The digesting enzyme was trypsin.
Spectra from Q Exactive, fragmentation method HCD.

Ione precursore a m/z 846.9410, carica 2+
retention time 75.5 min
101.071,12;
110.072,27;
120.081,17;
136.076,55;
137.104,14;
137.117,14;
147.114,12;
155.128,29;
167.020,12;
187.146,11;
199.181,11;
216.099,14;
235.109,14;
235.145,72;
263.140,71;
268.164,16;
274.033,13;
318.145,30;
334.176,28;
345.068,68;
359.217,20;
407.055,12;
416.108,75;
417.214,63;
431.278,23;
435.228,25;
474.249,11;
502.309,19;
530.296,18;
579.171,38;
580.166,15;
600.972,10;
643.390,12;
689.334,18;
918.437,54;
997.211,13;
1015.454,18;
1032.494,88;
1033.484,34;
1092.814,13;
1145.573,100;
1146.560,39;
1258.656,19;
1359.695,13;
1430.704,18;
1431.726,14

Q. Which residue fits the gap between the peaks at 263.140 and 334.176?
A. The separation is 71.036, consistent with alanine (A) at residue mass 71.037.

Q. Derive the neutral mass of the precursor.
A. 1691.867 Da, found by subtracting 1.00728 from the m/z and multiplying the difference by 2.

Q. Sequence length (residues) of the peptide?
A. Length: 16 residues.

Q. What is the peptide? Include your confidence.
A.
1. VYATILNAGTNTDGFK(+8) [0.99]

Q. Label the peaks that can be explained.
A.
| m/z | ion |
|---|---|
| 120.081 | imm F |
| 136.076 | imm Y |
| 137.117 | y_1-H2O |
| 155.128 | y_1 |
| 216.099 | int. TN |
| 235.109 | int. YA |
| 235.145 | a_2 |
| 263.140 | b_2 |
| 334.176 | b_3 |
| 359.217 | y_3 |
| 417.214 | b_4-H2O |
| 435.228 | b_4 |
| 474.249 | y_4 |
| 530.296 | b_5-H2O |
| 643.390 | b_6-H2O |
| 689.334 | y_6 |
| 918.437 | y_9 |
| 1015.454 | y_10-NH3 |
| 1032.494 | y_10 |
| 1145.573 | y_11 |
| 1258.656 | y_12 |
| 1359.695 | y_13 |

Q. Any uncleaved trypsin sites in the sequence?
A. None present.

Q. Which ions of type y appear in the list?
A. y1, y3, y4, y6, y9, y10, y11, y12 and y13.